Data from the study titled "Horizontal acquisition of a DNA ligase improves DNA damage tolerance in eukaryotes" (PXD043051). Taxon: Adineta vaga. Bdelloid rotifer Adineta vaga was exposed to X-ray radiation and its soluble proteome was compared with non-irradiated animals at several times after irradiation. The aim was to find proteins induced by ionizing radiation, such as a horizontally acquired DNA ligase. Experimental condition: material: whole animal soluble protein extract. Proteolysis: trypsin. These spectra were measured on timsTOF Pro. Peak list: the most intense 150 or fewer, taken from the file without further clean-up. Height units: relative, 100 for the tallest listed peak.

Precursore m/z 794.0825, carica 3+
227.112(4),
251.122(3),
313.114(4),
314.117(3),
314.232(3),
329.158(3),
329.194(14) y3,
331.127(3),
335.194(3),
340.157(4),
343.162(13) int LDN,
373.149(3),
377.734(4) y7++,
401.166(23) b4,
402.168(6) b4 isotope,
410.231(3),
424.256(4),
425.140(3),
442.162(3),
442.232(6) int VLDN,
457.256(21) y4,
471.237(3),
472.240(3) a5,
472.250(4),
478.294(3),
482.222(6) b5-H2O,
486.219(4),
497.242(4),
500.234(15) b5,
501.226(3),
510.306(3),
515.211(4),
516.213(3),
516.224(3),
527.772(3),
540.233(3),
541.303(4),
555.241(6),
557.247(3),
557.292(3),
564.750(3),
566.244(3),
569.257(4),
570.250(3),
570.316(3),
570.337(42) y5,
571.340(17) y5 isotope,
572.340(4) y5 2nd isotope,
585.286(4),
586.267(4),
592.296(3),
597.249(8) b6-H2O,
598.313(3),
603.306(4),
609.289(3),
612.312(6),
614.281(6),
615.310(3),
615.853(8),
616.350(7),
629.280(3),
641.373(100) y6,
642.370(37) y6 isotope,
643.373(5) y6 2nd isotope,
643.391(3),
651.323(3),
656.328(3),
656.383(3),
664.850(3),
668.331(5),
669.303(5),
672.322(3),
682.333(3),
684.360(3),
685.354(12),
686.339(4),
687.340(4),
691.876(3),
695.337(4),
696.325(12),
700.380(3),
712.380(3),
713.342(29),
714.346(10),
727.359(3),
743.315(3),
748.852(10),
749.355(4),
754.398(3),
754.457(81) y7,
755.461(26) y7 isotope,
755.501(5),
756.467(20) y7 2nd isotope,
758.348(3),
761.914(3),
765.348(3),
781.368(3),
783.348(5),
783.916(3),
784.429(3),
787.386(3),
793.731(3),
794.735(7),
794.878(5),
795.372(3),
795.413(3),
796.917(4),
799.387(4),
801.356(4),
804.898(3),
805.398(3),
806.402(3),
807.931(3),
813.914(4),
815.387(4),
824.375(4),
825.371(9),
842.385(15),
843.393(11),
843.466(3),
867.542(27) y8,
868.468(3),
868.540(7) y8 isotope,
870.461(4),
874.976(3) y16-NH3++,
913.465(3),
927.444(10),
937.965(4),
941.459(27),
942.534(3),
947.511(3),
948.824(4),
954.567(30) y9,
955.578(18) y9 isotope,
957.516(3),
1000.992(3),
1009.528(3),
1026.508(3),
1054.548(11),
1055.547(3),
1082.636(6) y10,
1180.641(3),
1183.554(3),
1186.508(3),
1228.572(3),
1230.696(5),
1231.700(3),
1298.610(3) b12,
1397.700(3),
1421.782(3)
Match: DGLDVDIEVLDNQSLIALQGPR
Conf.: 0.90
Other possibilities: none
PTMs: none | Calculated mass: 2379.2282 Da | Share of listed intensity explained: 50% | Precursor neutral mass: 2379.226 Da